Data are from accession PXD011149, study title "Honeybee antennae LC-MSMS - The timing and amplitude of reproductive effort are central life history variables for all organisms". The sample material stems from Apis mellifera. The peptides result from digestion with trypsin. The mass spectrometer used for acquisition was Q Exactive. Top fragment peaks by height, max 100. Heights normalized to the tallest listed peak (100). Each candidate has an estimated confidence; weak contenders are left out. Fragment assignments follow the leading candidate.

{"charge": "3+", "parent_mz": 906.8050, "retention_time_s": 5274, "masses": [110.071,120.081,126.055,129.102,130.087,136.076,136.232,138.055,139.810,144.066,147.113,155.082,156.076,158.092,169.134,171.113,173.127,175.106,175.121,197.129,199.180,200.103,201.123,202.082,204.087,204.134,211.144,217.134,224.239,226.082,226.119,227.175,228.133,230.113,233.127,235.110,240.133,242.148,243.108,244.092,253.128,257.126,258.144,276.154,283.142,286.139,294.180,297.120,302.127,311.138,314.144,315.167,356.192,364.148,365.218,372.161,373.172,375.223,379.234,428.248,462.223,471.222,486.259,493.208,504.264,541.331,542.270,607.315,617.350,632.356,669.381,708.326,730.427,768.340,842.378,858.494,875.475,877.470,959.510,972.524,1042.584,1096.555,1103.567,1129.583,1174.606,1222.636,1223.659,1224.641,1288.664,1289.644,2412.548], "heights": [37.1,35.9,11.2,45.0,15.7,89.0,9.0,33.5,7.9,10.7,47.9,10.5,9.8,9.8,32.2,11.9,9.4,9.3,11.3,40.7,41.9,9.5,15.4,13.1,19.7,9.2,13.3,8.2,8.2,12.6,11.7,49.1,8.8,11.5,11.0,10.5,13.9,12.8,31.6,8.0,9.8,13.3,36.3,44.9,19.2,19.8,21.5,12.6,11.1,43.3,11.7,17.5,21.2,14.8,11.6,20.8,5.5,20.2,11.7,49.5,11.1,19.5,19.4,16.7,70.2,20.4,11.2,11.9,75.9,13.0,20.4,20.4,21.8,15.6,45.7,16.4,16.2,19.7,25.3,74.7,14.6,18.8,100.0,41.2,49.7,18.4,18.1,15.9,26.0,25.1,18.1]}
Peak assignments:
mz,ion
1103.57,y(9)
617.35,y(5)
972.52,y(8)
504.26,y(4)
1174.61,y(10)
428.25,b(4)
227.18,b(2)
147.11,y(1)
129.10,y(1)-H2O
276.15,y(2)
199.18,a(2)
258.14,y(2)-H2O
1288.66,y(11)
730.43,y(6)
356.19,NIQ internal
541.33,b(5)
669.38,b(6)
375.22,y(3)
486.26,y(4)-H2O
315.17,LSN internal
858.49,y(7)
130.09,y(1)-NH3
314.14,AQN internal
Top candidate: ILSNIQTSSSTVAQNAMNQIIEVEK [99%]
Chemical formula: C114H196N32O42S
Theoretical neutral mass: 2717.3906 Da
Share of listed intensity explained: 42%
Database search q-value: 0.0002
Source protein: Laminin subunit alpha (LOC412663, A0A7M7MR84)
Residues: 2527-2551
Precursor neutral mass: 2717.393 Da
Residues whose order the peaks leave open: S3-N4, T7-Q14